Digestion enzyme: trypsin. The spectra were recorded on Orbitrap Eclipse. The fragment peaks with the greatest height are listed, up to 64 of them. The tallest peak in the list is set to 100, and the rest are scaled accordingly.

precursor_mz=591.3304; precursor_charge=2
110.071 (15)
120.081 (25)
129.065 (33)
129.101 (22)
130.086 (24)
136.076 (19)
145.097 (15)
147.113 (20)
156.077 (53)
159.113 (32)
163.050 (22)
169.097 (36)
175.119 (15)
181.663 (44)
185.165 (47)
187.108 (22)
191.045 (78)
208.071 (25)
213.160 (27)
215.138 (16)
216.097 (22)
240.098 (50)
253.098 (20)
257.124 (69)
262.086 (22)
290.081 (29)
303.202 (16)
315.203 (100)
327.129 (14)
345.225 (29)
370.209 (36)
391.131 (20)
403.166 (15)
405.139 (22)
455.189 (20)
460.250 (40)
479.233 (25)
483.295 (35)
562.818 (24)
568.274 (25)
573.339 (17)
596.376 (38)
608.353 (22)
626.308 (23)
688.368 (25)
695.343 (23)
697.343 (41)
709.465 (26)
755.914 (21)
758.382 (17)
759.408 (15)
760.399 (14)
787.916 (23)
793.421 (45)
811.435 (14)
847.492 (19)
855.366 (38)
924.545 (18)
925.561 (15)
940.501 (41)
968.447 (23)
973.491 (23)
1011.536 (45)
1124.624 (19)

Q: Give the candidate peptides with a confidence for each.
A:
1. EQSQIIIITH (confidence 99%)

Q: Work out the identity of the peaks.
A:
110.071,imm(H)
156.077,y1
240.098,b2-H2O
257.124,y2
327.129,b3-H2O
370.209,y3
455.189,b4-H2O
483.295,y4
568.274,b5-H2O
596.376,y5
709.465,y6
924.545,y8

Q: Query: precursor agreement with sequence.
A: Compared with the calculated m/z (591.3299), the error amounts to +0.9 ppm.

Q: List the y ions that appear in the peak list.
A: y1, y2, y3, y4, y5, y6 and y8.